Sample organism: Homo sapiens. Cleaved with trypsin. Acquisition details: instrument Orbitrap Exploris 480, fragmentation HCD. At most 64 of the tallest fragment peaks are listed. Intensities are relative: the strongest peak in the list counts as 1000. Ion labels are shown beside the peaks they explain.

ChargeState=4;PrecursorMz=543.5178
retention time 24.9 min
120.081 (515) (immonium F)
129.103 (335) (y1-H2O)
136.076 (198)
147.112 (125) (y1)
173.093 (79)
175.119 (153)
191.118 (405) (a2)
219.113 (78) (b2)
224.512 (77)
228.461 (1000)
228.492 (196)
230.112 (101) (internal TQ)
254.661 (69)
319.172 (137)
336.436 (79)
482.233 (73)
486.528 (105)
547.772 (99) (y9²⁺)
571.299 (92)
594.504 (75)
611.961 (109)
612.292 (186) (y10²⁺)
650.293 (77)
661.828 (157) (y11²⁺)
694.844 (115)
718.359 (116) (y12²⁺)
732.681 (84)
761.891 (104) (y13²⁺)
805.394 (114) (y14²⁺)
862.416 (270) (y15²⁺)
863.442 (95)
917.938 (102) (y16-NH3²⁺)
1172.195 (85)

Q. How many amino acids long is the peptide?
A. 19 residues in total.

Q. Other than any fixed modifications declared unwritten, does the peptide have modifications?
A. None.

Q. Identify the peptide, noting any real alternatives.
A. AFTQNSSLVEHERTHTGEK [99%]

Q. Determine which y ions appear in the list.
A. y1, y9, y10, y11, y12, y13, y14 and y15.